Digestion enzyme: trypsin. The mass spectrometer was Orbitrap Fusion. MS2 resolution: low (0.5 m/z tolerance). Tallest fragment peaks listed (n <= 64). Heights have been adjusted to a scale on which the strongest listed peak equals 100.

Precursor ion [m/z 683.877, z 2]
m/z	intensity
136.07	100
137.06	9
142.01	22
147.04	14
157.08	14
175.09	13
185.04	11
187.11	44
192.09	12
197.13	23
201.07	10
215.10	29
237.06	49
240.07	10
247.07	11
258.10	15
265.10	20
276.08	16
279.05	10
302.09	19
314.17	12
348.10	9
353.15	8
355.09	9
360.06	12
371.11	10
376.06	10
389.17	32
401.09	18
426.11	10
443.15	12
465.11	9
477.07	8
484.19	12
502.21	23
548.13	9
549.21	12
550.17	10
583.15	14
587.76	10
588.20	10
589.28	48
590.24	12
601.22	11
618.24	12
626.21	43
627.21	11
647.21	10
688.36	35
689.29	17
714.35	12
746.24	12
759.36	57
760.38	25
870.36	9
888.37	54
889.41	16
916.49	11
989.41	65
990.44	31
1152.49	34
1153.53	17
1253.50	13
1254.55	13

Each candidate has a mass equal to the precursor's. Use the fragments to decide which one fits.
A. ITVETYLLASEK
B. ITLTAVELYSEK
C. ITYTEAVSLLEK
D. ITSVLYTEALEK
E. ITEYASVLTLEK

C: ITYTEAVSLLEK.

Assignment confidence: 99%
Identified fragments: 136.07 -> immonium Y; 147.04 -> y1; 187.11 -> a2; 197.13 -> b2-18; 215.10 -> b2; 258.10 -> y2-18; 276.08 -> y2; 360.06 -> b3-18; 371.11 -> y3-18 or y7-18^2; 389.17 -> y3; 484.19 -> y4-18; 502.21 -> y4; 589.28 -> y5; 688.36 -> y6; 689.29 -> y6+i; 759.36 -> y7; 760.38 -> y7+i; 888.37 -> y8; 889.41 -> y8+i; 989.41 -> y9; 990.44 -> y9+i; 1152.49 -> y10; 1153.53 -> y10+i; 1253.50 -> y11